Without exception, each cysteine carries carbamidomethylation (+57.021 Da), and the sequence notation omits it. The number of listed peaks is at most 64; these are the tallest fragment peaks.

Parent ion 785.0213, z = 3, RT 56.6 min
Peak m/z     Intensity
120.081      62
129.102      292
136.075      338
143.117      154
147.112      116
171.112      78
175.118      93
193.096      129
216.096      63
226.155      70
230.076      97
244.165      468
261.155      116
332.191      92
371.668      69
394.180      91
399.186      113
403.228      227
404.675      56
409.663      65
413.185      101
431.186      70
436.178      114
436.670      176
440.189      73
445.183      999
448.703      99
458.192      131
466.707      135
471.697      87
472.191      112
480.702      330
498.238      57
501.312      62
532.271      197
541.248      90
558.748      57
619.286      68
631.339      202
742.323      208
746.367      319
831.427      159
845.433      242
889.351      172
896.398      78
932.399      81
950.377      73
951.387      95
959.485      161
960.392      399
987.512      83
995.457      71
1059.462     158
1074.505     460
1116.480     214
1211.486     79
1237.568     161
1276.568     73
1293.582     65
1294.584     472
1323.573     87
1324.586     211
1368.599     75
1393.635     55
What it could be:
1. AGGHAFSNM[Oxidation]AVGYN[Deamidated]NVDVEAANK, 90%
2. AGGHAFSNM[Oxidation]AVGYNN[Deamidated]VDVEAANK, 5%
The fragments leave the site open.
Molecular formula: C99H149N29O36S | Matched intensity: 72% | Bond coverage: 17 of 22 | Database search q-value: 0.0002 | From protein: glycerate dehydrogenase (AXG93_3384s1960, A0A176WGK2) | Residues: 84-106 | Taxon: Marchantia polymorpha | Observed mass: 2352.042 Da
Matched peaks, taking the likeliest candidate: 147.112 (y1); 261.155 (y2); 332.191 (y3); 403.228 (y4); 532.271 (y5); 631.339 (y6); 746.367 (y7); 845.433 (y8); 959.485 (y9); 1074.505 (y10); 1237.568 (y11); 619.286 (y11++); 1294.584 (y12); 394.180 (b5); 541.248 (b6); 742.323 (b8); 371.668 (b8++); 889.351 (b9); 445.183 (b9++); 960.392 (b10); 480.702 (b10++); 1059.462 (b11); 1116.480 (b12); 558.748 (b12++); 129.102 (y1-H2O); 1276.568 (y12-H2O); 436.178 (b9-H2O++); 436.670 (b9-NH3++); 896.398 (b10-CH4SO); 471.697 (b10-H2O++); 472.191 (b10-NH3++); 932.399 (a10); 143.117 (int AV-CO); 171.112 (int AV); 230.076 (int N[Deamidated]N); 120.081 (imm F); 136.075 (imm Y)

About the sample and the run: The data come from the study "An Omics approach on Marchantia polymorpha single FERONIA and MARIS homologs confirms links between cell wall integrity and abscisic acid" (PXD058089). organism=Marchantia polymorpha. The proteins underwent trypsin digestion. Mass spectrometer: Q Exactive Plus. Fragmentation method: HCD.